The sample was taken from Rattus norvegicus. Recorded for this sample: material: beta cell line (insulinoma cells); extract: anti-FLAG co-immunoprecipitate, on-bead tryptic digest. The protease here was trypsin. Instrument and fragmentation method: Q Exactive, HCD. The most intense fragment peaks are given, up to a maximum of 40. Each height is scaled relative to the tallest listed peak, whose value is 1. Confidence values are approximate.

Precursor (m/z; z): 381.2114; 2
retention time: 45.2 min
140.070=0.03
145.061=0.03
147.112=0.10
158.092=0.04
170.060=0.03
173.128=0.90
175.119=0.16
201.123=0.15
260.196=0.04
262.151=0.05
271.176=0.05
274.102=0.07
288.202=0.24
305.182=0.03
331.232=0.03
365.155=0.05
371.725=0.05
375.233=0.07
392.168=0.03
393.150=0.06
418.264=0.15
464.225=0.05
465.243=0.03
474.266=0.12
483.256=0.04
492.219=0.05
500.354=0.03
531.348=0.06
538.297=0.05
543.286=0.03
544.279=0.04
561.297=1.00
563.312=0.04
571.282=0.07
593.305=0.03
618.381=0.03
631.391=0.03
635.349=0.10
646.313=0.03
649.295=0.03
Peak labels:
mz,ion
175.119,y1
288.202,y2
474.266,y4
561.297,y5
201.123,b2
158.092,y1-NH3
271.176,y2-NH3
543.286,y5-H2O
173.128,a2
145.061,internal SG
274.102,internal SGE
Peptide candidates: {"SLSGELR": "medium, 80%", "anything else": "very low, 20%"}
Measured neutral mass: 760.408 Da